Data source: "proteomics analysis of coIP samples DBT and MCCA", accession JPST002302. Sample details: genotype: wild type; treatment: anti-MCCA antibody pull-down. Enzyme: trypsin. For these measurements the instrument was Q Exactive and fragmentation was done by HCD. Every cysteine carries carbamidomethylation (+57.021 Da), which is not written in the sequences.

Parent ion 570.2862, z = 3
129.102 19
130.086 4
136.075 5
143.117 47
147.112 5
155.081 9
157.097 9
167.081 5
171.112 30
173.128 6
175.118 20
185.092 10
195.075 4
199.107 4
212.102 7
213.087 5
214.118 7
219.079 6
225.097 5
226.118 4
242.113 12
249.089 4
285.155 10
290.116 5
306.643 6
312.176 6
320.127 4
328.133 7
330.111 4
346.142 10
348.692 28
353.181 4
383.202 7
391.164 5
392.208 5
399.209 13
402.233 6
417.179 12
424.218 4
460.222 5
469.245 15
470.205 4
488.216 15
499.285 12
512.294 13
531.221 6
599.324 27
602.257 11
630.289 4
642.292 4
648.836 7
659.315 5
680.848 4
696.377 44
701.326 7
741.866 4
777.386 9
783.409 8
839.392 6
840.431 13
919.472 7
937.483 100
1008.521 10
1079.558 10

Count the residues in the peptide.
The peptide has 17 residues.

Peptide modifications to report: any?
Yes. On the peptide: oxidation on M6.

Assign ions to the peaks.
y1 +R at 175.118, y2 +H at 312.176, y3 +S at 399.209, y4 +L at 512.294, y5 +S at 599.324, y6 +P at 696.377, y6++ at 348.692, y7 +S at 783.409, y7++ at 392.208, y8 +G at 840.431, y9 +P at 937.483, y9++ at 469.245, y10 +A at 1008.521, y11 +A at 1079.558, b2 +AV at 171.112, b3 +N at 285.155, b6 +PTM(ox) at 630.289, b7 +A at 701.326, y7-H2O++ at 383.202, y9-H2O at 919.472, a2 at 143.117, int PG at 155.081, int SP-CO at 157.097, int SP-H2O at 167.081, int SP at 185.092, int PT at 199.107, int NP at 212.102, int VN at 214.118, int M(ox)A at 219.079, int SH at 225.097, int APG at 226.118, int PGS at 242.113, int TM(ox) at 249.089, int M(ox)AA at 290.116, int TM(ox)A at 320.127, int PTM(ox)-H2O at 328.133, int PTM(ox) at 346.142, int TM(ox)AA at 391.164, int PTM(ox)A at 417.179, int PTM(ox)AA at 488.216

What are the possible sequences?
1) AVNPTM(ox)AAPGSPSLSHR	99%